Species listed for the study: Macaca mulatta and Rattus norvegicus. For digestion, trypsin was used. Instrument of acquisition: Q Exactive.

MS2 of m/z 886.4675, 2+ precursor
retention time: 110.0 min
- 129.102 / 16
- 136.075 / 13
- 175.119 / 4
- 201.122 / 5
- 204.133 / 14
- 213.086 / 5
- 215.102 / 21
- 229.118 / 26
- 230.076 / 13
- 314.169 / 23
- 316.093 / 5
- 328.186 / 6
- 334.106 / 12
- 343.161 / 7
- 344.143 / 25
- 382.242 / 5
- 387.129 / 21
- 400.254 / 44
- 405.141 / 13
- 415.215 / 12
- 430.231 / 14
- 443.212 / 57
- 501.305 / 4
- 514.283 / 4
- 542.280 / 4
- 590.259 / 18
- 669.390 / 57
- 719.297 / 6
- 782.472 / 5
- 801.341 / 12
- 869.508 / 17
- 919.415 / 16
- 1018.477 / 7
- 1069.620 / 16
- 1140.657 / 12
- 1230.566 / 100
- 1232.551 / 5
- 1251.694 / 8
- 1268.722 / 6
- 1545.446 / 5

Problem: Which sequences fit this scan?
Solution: MDSAVQASLSLPATPVGK
Certainty: firm, 99%

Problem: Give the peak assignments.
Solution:
129.10,y1-H2O
204.13,y2
316.09,b3-H2O
334.11,b3
382.24,y4-H2O
387.13,b4-H2O
400.25,y4
405.14,b4
501.31,y5
669.39,y7
782.47,y8
869.51,y9
1069.62,y11
1140.66,y12
1251.69,y13-NH3
1268.72,y13
Apparently also in the isolation window: VDVEVPDVSLEC(cam)PEGK (2+, m/z 886.43): b2 215.10, b3 314.17, y4 430.23, b4 443.21, b5 542.28, y5 590.26, y6 719.30, y8 919.42, y9 1018.48, y11 1230.57